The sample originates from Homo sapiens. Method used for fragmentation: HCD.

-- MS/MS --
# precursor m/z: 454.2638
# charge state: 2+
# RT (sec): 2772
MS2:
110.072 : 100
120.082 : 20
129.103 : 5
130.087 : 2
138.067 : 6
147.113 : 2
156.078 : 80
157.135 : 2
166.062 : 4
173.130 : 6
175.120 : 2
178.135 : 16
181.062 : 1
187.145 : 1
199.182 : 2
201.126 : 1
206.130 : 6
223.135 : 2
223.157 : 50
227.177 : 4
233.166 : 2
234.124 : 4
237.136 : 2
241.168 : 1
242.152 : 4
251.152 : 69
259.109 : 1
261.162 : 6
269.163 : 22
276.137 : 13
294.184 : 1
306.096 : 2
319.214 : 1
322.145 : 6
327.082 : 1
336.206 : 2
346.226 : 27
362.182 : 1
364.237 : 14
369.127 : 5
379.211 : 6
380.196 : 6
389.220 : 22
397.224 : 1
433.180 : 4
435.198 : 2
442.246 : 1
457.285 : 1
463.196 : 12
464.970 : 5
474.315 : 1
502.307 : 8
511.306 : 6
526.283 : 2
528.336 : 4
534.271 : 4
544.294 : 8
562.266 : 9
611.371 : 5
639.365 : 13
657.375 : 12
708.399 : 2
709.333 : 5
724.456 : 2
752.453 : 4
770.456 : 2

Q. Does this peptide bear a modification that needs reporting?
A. The answer is no.

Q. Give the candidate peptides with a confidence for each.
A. HLIFQLH, probability 99%

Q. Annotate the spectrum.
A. 110.072 -> Imm-H, 120.082 -> Imm-F, 138.067 -> y1-H2O, 156.078 -> y1, 199.182 -> int. LI-CO, 223.157 -> a2, 227.177 -> int. LI, 233.166 -> int. IF-CO, 242.152 -> int. QL, 251.152 -> b2, 261.162 -> int. IF, 269.163 -> y2, 276.137 -> int. FQ, 346.226 -> b3-H2O, 364.237 -> b3, 379.211 -> y3-H2O, 380.196 -> y3-NH3, 389.220 -> int. IFQ, 397.224 -> y3, 502.307 -> int. LIFQ, 511.306 -> b4, 526.283 -> y4-H2O, 544.294 -> y4, 611.371 -> a5, 639.365 -> b5, 657.375 -> y5, 724.456 -> a6, 752.453 -> b6, 770.456 -> y6